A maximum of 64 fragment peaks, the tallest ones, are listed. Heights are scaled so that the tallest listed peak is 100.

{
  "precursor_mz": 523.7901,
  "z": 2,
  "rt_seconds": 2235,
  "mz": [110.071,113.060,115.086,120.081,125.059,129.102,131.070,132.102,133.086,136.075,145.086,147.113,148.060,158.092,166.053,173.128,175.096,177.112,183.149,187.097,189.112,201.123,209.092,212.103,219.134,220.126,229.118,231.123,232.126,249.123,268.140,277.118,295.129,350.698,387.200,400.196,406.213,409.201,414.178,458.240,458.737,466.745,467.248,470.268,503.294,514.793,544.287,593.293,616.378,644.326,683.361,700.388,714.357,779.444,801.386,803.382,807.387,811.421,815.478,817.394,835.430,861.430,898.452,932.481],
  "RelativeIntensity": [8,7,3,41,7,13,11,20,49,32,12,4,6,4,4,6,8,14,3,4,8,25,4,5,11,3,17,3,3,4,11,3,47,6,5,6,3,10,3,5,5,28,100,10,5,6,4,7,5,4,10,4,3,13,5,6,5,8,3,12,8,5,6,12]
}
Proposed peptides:
* [-17.0265]-QRYLRQSL - very high, 99%
Modifications: cyclisation to pyroglutamate on the N-terminus
Theoretical neutral mass: 1045.5669 Da
Bonds covered: 6 of 7
Observed mass: 1045.566 Da
Ions assigned: y1 at 132.102, imm Y at 136.075, y2-18 at 201.123, y2 at 219.134, b2 at 268.140, b5^2 at 350.698, b6-17^2 at 406.213, b3-17 at 414.178, b7^2 at 458.240, b7^2+i at 458.737, y4 at 503.294, b4 at 544.287, y5 at 616.378, b5-17 at 683.361, b5 at 700.388, y6 at 779.444, b6-17 at 811.421, b7-17 at 898.452

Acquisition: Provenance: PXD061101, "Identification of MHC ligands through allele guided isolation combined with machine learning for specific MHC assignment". Sample organism: Homo sapiens. Experimental condition: strain: LP-1; material: cell line MHC class I immunopeptides; extract: 20% acetonitrile C18 elution. Digestion: none; peptides measured without protease treatment. For these measurements the instrument was Q Exactive and fragmentation was done by HCD.